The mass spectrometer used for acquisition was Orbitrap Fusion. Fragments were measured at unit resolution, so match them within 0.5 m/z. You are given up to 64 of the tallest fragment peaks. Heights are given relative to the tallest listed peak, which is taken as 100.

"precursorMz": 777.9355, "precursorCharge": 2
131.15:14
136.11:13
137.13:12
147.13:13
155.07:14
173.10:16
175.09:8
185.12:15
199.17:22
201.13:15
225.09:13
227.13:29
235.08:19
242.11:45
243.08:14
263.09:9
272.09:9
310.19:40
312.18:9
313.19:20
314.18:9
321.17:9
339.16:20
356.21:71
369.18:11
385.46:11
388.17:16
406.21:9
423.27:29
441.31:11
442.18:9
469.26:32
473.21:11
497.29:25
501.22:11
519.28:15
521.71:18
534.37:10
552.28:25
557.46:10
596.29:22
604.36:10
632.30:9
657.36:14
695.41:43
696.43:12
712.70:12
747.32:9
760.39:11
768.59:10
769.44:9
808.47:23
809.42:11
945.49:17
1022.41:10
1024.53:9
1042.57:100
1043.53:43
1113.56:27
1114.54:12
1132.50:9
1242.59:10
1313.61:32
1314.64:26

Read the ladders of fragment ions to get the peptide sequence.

The precursor ion (m/z 777.9355, charge 2+) has a neutral mass of 1553.856 Da.

y ions, from the C-terminus, starting at water plus a proton (19.018):
y? 185.12: +166.10 = an unresolved gap
y? 339.16: +154.04 = a gap, perhaps G + P
y? 497.29: +158.13 = a gap, perhaps A + S, or G + T
y? 596.29: +99.00 = V
y? 695.41: +99.12 = V
y? 808.47: +113.06 = L/I
y? 945.49: +137.02 = H
y? 1042.57: +97.08 = P
y? 1113.56: +70.99 = A
y? 1242.59: +129.03 = E
y? 1313.61: +71.02 = A
Step from the final y ion to the whole peptide (MH+): 241.25 = a gap, perhaps K/Q + L/I

b ladder, read from the N-terminal end, beginning with a proton (1.007):
b? 313.19: +312.18 = maybe R + R
b? 442.18: +128.99 = E
b? 747.32: +305.14 = an unresolved gap

These steps get as far as <gap 241.25>AEAPHLVV<gap 158.13><gap 154.04><gap 166.10>, leaving the gaps open. L is written for L/I.

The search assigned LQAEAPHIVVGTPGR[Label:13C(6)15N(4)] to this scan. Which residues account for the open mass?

241.25 Da is LQ, whose residues add up to 241.143.
158.13 Da is GT, whose residues add up to 158.069.
154.04 Da is PG, whose residues add up to 154.074.
166.10 Da is R[Label:13C(6)15N(4)], whose residues add up to 166.109.
Its calculated mass is 1553.855 Da, and the precursor gives 1553.856.

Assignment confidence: 0.99
Peak labels:
mz,ion
1042.57,y10
242.11,y2 or b2
695.41,y7
1043.53,y10 iso1
1313.61,y13
1113.56,y11
1314.64,y13 iso1
497.29,y5
808.47,y8
596.29,y6
339.16,y3
313.19,b3
945.49,y9
185.12,y1
657.36,y13++ or b13++
225.09,b2-NH3 or y2-NH3
696.43,y7 iso1
1114.54,y11 iso1
473.21,y9++
809.42,y8 iso1
1242.59,y12
557.46,y11++
442.18,b4
747.32,b7
1024.53,y10-H2O
321.17,y3-H2O